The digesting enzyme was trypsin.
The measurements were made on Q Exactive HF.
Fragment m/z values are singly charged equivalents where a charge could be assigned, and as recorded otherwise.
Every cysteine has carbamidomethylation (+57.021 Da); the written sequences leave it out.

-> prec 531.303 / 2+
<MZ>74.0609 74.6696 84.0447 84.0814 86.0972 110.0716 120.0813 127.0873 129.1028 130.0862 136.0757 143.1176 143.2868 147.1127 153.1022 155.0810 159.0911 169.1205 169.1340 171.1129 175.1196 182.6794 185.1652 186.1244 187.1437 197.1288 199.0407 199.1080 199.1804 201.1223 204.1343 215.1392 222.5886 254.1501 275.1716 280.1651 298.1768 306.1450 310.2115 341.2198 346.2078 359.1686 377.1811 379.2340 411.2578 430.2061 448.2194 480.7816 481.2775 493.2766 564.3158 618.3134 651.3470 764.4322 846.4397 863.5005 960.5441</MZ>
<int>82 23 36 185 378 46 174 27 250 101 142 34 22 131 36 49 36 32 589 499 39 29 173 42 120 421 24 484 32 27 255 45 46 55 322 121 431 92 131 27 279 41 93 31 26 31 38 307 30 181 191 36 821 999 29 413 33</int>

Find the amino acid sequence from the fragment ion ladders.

Converting the precursor at m/z 531.303 (2+) to neutral mass gives 1060.591 Da.

y fragments, read from the C-terminus, starting with one water and one proton (19.018):
y1 147.1127: +128.0949 = K
y2 204.1343: +57.0216 = G
y3 275.1716: +71.0373 = A
y4 346.2078: +71.0362 = A
y5 493.2766: +147.0688 = F
y6 564.3158: +71.0392 = A
y7 651.3470: +87.0312 = S
y8 764.4322: +113.0852 = L/I
y9 863.5005: +99.0683 = V
y10 960.5441: +97.0436 = P
Mass difference, last y ion to MH+: 101.05 = T

b ions: N-terminus first, starting mass one proton (1.007):
b2 199.1080: +198.1007 = a gap (could be P + T, in either order)
b3 298.1768: +99.0688 = V
b4 411.2578: +113.0810 = L/I

The sequence assigned to this spectrum is TPVLSAFAAGK, and its computed mass is 1060.592 Da. The masses do not tell L from I, so that choice is not read from the ladders.

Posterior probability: 0.99
Ion assignments: 764.4322 y8; 651.3470 y7; 169.1340 int PV-CO; 171.1129 a2; 199.1080 b2; 298.1768 b3; 197.1288 int PV; 863.5005 y9; 86.0972 imm(L/I); 275.1716 y3; 480.7816 y10++; 346.2078 y4; 204.1343 y2; 129.1028 y1-H2O; 564.3158 y6; 84.0814 imm(K-NH3); 493.2766 y5; 120.0813 imm(F); 147.1127 y1; 310.2115 int PVL; 280.1651 b3-H2O; 130.0862 y1-NH3; 377.1811 int SAFA; 306.1450 int SAF; 74.0609 a1; 186.1244 y2-H2O; 960.5441 y10; 201.1223 int LS; 411.2578 b4